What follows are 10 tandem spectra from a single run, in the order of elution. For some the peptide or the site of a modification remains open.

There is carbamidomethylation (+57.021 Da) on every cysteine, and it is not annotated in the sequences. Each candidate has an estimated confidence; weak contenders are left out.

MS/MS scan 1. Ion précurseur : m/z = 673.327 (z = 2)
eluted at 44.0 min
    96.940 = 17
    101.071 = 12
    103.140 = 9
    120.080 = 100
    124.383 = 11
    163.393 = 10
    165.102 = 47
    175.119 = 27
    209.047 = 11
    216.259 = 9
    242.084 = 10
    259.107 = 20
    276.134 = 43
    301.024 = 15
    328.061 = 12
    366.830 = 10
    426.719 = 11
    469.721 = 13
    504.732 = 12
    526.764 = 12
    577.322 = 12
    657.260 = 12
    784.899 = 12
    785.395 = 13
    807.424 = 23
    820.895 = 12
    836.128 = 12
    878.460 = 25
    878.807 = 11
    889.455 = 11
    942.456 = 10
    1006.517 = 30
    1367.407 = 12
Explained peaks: 175.12 -> y1 +R, 577.32 -> y5, 942.46 -> y8 +AFM[Oxidation], 276.13 -> b2 +FQ, 526.76 -> y9-H2O^2, 259.11 -> b2-NH3, 101.07 -> Q immonium, 120.08 -> F immonium
Shortlist: {"FQQAFM[Oxidation]TSTLR": "90%"}
Calculated mass: 1344.6496 Da | Explained intensity: 39% | Source protein: Glycerol-3-phosphate dehydrogenase [NAD(P)+] (gpsA, A0A0K2G7I1)

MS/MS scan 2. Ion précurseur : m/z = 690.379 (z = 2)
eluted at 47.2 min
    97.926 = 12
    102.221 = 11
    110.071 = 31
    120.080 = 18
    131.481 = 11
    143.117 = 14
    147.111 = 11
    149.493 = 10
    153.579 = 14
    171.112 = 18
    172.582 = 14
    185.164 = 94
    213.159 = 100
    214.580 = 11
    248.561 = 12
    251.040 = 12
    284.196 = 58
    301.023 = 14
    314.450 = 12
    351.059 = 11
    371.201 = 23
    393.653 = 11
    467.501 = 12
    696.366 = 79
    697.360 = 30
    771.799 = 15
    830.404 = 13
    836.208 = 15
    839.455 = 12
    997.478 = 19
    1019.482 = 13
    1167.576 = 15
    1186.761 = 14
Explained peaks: 147.11 -> y1 +K, 371.20 -> y3 +SH, 696.37 -> y6 +PLD, 997.48 -> y9 +SVD, 1167.58 -> y11 +AV, 213.16 -> b2 +VI, 284.20 -> b3 +A, 185.16 -> a2, 143.12 -> AV-CO internal, 171.11 -> AV internal, 110.07 -> H immonium
Shortlist: {"VIAVSVDPLDSHK": "99%"}
Calculated mass: 1378.7456 Da | Explained intensity: 61% | Source protein: Peroxiredoxin (bcp3, A0A0K2GCR5)

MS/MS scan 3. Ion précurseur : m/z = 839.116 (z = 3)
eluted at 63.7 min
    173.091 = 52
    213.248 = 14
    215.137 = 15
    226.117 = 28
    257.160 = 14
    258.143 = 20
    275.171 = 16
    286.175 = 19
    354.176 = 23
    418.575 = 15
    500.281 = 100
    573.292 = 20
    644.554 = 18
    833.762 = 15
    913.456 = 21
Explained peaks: 275.17 -> y2 +QK, 500.28 -> y4 +PQ, 913.46 -> y8, 173.09 -> b2 +TA, 286.18 -> b3 +I, 257.16 -> y2-H2O, 258.14 -> y2-NH3, 573.29 -> b6-H2O, 215.14 -> IT internal, 226.12 -> PQ internal, 354.18 -> PQQ internal
Shortlist: {"TAITFGLAGHQLVGHVAENVPQQK": "60%"}

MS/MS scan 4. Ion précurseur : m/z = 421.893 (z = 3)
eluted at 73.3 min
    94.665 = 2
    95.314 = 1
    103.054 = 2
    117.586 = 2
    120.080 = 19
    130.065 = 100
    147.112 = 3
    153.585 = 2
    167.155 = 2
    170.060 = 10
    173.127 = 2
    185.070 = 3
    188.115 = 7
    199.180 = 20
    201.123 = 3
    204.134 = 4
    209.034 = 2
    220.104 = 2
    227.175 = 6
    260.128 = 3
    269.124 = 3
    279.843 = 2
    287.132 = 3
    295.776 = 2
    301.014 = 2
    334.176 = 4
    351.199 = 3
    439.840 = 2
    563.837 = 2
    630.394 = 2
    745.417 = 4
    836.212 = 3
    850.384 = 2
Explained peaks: 147.11 -> y1 +K, 204.13 -> y2 +G, 351.20 -> y3 +F, 227.18 -> b2 +LI, 334.18 -> y3-NH3, 199.18 -> a2, 269.12 -> GQT-H2O internal, 287.13 -> GQT internal, 120.08 -> F immonium
Shortlist: {"LIGQTVDWFGK": "90%"}
Calculated mass: 1262.6659 Da | Explained intensity: 28% | Source protein: Plastocyanin-like domain-containing protein (NITMOv2_3660, A0A0K2GHG0)

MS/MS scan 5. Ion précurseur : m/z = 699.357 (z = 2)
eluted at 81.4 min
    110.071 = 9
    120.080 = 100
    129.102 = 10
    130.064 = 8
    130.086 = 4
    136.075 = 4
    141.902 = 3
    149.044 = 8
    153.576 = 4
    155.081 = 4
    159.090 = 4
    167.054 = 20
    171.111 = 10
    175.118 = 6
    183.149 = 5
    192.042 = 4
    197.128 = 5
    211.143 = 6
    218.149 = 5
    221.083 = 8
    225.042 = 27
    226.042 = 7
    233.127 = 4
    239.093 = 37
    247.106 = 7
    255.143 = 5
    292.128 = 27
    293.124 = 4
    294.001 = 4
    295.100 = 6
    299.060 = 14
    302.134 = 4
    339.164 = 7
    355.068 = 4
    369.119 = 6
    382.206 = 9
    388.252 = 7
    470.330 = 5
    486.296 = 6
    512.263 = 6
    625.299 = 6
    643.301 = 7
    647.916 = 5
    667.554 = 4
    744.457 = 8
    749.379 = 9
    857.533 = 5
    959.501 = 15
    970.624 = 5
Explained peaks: 218.15 -> y2 +AK, 749.38 -> y7, 292.13 -> b3 +SGF, 129.10 -> y1-H2O, 130.09 -> y1-NH3, 302.13 -> TEA internal, 120.08 -> F immonium
Shortlist: {"SGFFPLTEAMVAK": "90%"}
Calculated mass: 1396.7061 Da | Explained intensity: 33% | Source protein: Phosphate ABC transporter, periplasmic phosphate-binding protein (pstS, A0A0K2GC49)

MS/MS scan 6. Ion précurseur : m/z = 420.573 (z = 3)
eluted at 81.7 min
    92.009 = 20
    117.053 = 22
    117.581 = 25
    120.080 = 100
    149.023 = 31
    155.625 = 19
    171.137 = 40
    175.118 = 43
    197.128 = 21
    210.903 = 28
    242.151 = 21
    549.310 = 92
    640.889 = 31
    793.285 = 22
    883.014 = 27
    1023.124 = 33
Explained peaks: 175.12 -> y1 +R, 549.31 -> y4 +FNL, 242.15 -> b2 +QL, 120.08 -> F immonium
Shortlist: {"QLVQELFNLR": "90%"}
Calculated mass: 1258.7034 Da | Explained intensity: 45% | Source protein: Large ribosomal subunit protein uL29 (rpmC, A0A0K2GAK8)

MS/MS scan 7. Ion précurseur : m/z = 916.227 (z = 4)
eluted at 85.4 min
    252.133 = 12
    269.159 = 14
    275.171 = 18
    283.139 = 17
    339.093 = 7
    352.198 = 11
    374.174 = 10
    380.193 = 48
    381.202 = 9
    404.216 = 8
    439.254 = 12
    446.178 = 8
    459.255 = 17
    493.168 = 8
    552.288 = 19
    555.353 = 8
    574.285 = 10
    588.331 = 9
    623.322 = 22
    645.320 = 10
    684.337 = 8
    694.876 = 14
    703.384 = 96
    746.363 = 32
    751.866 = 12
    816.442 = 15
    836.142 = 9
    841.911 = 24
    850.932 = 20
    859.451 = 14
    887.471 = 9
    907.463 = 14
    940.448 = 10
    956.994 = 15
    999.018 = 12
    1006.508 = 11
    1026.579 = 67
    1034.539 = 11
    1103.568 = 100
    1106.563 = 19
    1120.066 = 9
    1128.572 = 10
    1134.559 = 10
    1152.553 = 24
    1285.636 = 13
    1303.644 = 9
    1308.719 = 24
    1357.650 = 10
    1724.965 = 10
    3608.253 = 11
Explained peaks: 275.17 -> y3 +AGK, 404.22 -> y4 +E, 588.33 -> y6 +AL, 816.44 -> y8 +EV, 1026.58 -> y10 +PI, 1308.72 -> y13 +PGQ, 703.38 -> y14^2 +P, 374.17 -> b3 +ELM, 1152.55 -> b10, 850.93 -> b15^2, 907.46 -> b16^2 +I, 956.99 -> b17^2 +V, 1128.57 -> b21^2, 694.88 -> y14-NH3^2, 1134.56 -> b10-H2O, 841.91 -> b15-H2O^2, 999.02 -> b18-NH3^2, 1034.54 -> b19-NH3^2, 1120.07 -> b21-NH3^2, 252.13 -> PPG internal, 283.14 -> PGQ internal, 380.19 -> PPGQ internal, 439.25 -> PIEV internal
Shortlist: {"ELMVQVHDTVPHTVNIVTAGNPPGQPIEVALEAGK picked at isotope +1": "90%"}
Calculated mass: 3659.8981 Da | Explained intensity: 54%

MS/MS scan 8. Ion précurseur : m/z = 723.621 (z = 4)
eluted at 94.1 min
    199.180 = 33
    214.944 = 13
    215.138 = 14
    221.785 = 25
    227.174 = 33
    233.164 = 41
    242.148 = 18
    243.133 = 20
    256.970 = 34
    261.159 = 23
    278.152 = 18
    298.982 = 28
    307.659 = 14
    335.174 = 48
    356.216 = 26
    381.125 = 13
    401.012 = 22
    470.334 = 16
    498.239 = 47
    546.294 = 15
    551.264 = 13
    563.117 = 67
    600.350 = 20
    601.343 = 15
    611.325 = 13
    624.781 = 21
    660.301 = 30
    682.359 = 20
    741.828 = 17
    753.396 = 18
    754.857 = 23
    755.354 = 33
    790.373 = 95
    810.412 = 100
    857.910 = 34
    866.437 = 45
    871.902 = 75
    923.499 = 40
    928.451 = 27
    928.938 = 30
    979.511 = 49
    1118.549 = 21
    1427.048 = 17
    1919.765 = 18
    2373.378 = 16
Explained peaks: 278.15 -> y2 +MK, 335.17 -> y3 +G, 498.24 -> y4 +Y, 611.33 -> y5 +L, 682.36 -> y6 +A, 753.40 -> y7 +A, 810.41 -> y8 +G, 923.50 -> y9 +L, 261.16 -> b2 +FL, 754.86 -> b13^2, 790.37 -> b14^2 +A, 871.90 -> b15^2 +Y, 928.45 -> b16^2 +L, 233.16 -> a2, 199.18 -> LL-CO internal, 215.14 -> LT internal, 227.17 -> LL internal, 242.15 -> LGA internal, 755.35 -> b13^2 iso1
Shortlist: {"FLTTAPRPEHQDDAYLLLGAALYGMK": "99%"}
Calculated mass: 2890.4688 Da | Explained intensity: 53% | Source protein: Putative Extracellular ligand-binding receptor (NITMOv2_3703, A0A0K2GGK7)

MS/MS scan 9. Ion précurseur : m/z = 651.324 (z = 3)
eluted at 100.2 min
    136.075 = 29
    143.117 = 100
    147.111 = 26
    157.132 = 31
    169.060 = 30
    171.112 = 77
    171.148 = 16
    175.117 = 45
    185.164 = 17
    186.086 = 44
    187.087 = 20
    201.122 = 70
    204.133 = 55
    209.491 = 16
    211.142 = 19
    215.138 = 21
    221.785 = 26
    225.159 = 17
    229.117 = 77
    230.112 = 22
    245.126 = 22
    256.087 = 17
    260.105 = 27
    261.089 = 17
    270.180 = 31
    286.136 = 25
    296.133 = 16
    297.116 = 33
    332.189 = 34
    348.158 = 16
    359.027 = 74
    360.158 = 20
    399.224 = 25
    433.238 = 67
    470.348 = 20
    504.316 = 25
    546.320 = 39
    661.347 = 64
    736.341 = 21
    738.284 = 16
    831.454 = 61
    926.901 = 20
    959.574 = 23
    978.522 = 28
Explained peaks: 147.11 -> y1 +K, 204.13 -> y2 +G, 332.19 -> y3 +Q, 433.24 -> y4 +T, 546.32 -> y5 +I, 661.35 -> y6 +D, 831.45 -> y8 +GL, 978.52 -> y9 +F, 171.11 -> b2 +GL, 270.18 -> b3 +V, 399.22 -> b4 +E, 143.12 -> a2, 186.09 -> QG internal, 201.12 -> VE-CO internal, 215.14 -> IT internal, 229.12 -> VE internal, 230.11 -> TQ internal, 260.11 -> MQ internal, 261.09 -> EM internal, 286.14 -> GLD internal, 360.16 -> VEM internal
Shortlist: {"GLVEMMQGQFGLDITQGK": "99%"}
Calculated mass: 1950.9543 Da | Explained intensity: 62% | Source protein: Protein translocase subunit SecA (secA, A0A0K2G7Q5)

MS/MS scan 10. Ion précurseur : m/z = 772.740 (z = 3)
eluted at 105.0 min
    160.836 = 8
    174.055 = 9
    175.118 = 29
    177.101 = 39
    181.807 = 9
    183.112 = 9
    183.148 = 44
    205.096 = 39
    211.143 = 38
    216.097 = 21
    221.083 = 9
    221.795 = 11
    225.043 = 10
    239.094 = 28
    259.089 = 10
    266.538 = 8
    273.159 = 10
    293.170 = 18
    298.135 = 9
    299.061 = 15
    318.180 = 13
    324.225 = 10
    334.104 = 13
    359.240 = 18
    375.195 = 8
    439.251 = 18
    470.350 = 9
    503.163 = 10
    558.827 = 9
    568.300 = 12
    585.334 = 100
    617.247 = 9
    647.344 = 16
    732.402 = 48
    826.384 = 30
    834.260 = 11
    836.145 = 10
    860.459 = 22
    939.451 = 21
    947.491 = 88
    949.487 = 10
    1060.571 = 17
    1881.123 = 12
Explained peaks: 175.12 -> y1 +R, 359.24 -> y3 +LA, 585.33 -> y5 +PE, 293.17 -> y5^2, 732.40 -> y6 +F, 860.46 -> y7 +Q, 947.49 -> y8 +S, 1060.57 -> y9 +L, 205.10 -> b2 +GF, 318.18 -> b3 +L, 177.10 -> a2, 183.15 -> LP-CO internal, 211.14 -> LP internal, 216.10 -> SQ internal, 324.23 -> LPL internal, 439.25 -> PLID internal, 503.16 -> DEEE internal
Shortlist: {"GFLPLIDEEELLSQFPELAR": "90%"}
Calculated mass: 2315.2049 Da | Explained intensity: 64% | Source protein: histidine kinase (cztS, A0A0K2G7R8)

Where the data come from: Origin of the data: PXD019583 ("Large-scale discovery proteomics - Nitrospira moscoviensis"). Origin (species): Nitrospira moscoviensis. Conditions of this sample: run type: fraction series; strain: M-1; genome: NZ_CP011801.1; material: cells; medium: NOB mineral salts medium with nitrite; setting: membrane bioreactor, steady state; extract: soluble protein fraction, high pH reversed-phase fractionated; fraction: high pH fraction 7. Protease used: trypsin. MS instrument: Q Exactive.